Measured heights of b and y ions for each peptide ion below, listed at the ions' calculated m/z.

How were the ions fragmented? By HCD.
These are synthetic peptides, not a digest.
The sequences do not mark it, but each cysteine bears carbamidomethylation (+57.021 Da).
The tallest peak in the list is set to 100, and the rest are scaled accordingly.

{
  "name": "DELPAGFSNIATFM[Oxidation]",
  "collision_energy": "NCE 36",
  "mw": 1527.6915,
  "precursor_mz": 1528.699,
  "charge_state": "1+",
  "peaks": [[1171.545, 18, "y11"], [1115.537, 7, "b11"], [1044.500, 33, "b10"], [931.416, 28, "b9"], [817.373, 17, "b8"], [799.365, 18, "y7"], [730.341, 57, "b7"], [712.333, 19, "y6"], [598.291, 17, "y5"], [583.272, 34, "b6"], [526.251, 14, "b5"], [485.206, 41, "y4"], [455.214, 17, "b4"], [414.169, 53, "y3"], [358.161, 44, "b3"], [313.122, 100, "y2"], [245.077, 55, "b2"], [166.053, 76, "y1"]]
}

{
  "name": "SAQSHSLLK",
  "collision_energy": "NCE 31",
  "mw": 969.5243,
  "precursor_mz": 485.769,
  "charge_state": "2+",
  "peaks": [[824.426, 31, "b8"], [812.462, 63, "y7"], [711.342, 30, "b7"], [598.258, 16, "b6"], [597.372, 31, "y5"], [511.226, 8, "b5"], [460.313, 30, "y4"], [442.253, 38, "y8 2+"], [406.735, 37, "y7 2+"], [374.167, 4, "b4"], [373.281, 6, "y3"], [287.135, 7, "b3"], [260.197, 29, "y2"], [159.076, 53, "b2"], [147.113, 100, "y1"]]
}

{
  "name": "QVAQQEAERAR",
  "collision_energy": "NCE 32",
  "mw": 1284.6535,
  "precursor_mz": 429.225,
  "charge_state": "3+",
  "peaks": [[884.411, 1, "b8"], [859.438, 1, "y7"], [731.379, 1, "y6"], [602.337, 2, "y5"], [579.305, 11, "y10 2+"], [556.278, 1, "b10 2+"], [529.771, 100, "y9 2+"], [520.760, 1, "b9 2+"], [494.252, 17, "y8 2+"], [430.223, 27, "y7 2+"], [402.257, 2, "y3"], [366.193, 8, "y6 2+"], [301.672, 10, "y5 2+"], [299.171, 2, "b3"], [266.154, 2, "y4 2+"], [246.156, 3, "y2"], [228.134, 1, "b2"], [201.632, 3, "y3 2+"], [175.119, 9, "y1"]]
}